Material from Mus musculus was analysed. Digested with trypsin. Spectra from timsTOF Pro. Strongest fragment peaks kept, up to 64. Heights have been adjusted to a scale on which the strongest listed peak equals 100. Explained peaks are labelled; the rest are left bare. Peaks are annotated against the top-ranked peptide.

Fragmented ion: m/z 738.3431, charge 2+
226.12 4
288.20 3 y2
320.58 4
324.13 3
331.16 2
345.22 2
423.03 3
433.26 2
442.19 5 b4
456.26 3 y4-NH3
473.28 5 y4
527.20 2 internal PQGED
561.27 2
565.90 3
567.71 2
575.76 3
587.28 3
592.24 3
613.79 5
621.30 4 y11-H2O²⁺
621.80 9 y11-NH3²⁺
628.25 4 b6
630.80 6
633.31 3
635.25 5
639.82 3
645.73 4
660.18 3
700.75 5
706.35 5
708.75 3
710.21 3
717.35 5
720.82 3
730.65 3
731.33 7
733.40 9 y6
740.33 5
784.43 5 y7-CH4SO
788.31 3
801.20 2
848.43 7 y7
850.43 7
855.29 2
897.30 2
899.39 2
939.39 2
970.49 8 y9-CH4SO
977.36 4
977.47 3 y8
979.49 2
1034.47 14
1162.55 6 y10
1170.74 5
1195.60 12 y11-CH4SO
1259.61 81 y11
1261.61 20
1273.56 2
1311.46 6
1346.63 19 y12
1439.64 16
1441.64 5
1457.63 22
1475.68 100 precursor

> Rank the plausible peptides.
ESPQGEDM[Oxidation]LNAIR 99%

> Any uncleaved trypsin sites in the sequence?
None present.

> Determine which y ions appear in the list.
y2, y4, y6, y7, y8, y10, y11 and y12.

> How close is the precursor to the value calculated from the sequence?
That is an error of -0.4 ppm, since the calculated m/z is 738.3434.